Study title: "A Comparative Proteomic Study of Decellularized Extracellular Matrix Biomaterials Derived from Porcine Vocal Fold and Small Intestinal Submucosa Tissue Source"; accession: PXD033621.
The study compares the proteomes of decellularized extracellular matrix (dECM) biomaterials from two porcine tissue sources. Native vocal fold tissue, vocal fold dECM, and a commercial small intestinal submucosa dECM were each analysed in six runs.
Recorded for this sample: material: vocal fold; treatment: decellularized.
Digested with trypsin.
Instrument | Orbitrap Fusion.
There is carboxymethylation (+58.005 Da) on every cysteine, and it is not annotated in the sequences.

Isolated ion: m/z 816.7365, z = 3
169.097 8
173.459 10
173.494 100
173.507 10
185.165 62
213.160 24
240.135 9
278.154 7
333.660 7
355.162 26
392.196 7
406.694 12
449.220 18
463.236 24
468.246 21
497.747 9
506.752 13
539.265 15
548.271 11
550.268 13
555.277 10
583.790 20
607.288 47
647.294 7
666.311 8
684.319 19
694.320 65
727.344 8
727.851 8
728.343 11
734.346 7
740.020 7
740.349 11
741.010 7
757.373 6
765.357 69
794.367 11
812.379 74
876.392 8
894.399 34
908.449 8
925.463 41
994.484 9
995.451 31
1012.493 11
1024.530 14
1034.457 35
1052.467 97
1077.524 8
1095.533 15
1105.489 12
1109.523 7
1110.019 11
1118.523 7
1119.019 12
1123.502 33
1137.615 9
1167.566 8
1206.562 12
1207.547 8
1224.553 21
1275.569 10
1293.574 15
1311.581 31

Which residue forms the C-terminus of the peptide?
Lysine, written K.

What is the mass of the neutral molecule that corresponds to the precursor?
Applying (m/z − 1.00728) × 3 yields 2447.188 Da.

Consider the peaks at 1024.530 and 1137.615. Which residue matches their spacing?
The observed gap, 113.085, agrees with the residue mass of leucine or isoleucine (L/I), 113.084.

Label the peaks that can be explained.
169.097 (internal PA), 185.165 (a2), 213.160 (b2), 240.135 (internal PAA), 278.154 (y2), 355.162 (internal PAAD), 392.196 (y3), 449.220 (y4), 468.246 (internal PAADL), 550.268 (y5), 555.277 (internal PAADLS), 607.288 (y6), 647.294 (y14-H2O++), 694.320 (y7), 765.357 (y8), 876.392 (y9-H2O), 894.399 (y9), 995.451 (y10), 1024.530 (b10), 1034.457 (y11-H2O), 1052.467 (y11), 1105.489 (y12-H2O), 1109.523 (y23-H2O++), 1110.019 (y23-NH3++), 1118.523 (y23++), 1119.019 (y23++ isotope), 1123.502 (y12), 1137.615 (b11), 1224.553 (y13), 1293.574 (y14-H2O), 1311.581 (y14)

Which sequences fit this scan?
VIPAADLSEQISTAGTEASGTGNMK
Conf.: 0.99

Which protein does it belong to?
Glycogen phosphorylase, muscle form (PYGM, P00489, Oryctolagus cuniculus), residues 657 to 681 (not unique: other genes encoding it, 11).